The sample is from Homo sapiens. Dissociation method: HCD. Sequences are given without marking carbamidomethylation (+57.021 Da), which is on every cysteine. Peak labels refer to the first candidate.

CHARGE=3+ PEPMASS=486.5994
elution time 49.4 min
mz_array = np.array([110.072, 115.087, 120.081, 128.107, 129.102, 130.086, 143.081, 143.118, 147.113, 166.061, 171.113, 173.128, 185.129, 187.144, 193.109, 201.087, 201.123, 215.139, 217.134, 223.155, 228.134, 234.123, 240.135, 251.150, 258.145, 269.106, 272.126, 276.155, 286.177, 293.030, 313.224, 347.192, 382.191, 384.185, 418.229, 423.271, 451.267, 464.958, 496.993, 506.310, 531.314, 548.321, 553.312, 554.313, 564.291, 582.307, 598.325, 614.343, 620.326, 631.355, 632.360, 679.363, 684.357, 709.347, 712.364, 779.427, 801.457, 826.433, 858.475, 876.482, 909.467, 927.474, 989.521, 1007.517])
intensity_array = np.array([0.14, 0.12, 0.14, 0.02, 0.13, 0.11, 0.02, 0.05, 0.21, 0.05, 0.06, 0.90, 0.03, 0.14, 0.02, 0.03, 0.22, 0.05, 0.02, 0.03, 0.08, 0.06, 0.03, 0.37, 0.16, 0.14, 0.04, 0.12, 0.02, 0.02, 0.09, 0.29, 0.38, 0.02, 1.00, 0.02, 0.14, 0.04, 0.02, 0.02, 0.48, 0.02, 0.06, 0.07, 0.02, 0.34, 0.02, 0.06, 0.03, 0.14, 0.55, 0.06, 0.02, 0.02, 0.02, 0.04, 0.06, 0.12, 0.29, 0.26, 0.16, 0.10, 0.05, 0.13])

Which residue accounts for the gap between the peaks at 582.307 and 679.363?
A residue mass of 97.053, that of proline (P), matches the observed gap of 97.056.

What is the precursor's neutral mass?
1456.776 Da. Working: subtract the proton mass 1.00728 from the m/z, then multiply by 3.

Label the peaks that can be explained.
[(147.11, "y1"), (276.16, "y2"), (347.19, "y3"), (418.23, "y4"), (531.31, "y5"), (632.36, "y6"), (779.43, "y7"), (876.48, "y8"), (1007.52, "y9"), (201.12, "b2"), (451.27, "b4"), (582.31, "b5"), (679.36, "b6"), (826.43, "b7"), (927.47, "b8"), (129.10, "y1-H2O"), (130.09, "y1-NH3"), (258.15, "y2-H2O"), (858.48, "y8-H2O"), (989.52, "y9-H2O"), (620.33, "y11-H2O^2+"), (217.13, "b4-H2O^2+"), (564.29, "b5-H2O"), (909.47, "b8-H2O"), (173.13, "a2"), (423.27, "a4"), (554.31, "a5"), (115.09, "int AA-CO"), (143.08, "int AA"), (185.13, "int IA"), (187.14, "int TI-CO"), (201.09, "int AE"), (215.14, "int TI"), (223.16, "int LH-CO"), (251.15, "int LH"), (269.11, "int HM"), (272.13, "int AAE"), (286.18, "int TIA"), (382.19, "int LHM"), (110.07, "imm(H)"), (120.08, "imm(F)")]

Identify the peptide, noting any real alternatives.
SLLHMPFTIAAEK (prob. 0.99)

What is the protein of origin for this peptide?
Antigen peptide transporter 2 (TAP2, Q03519), residues 296 to 308.

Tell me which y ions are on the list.
y1, y2, y3, y4, y5, y6, y7, y8 and y9.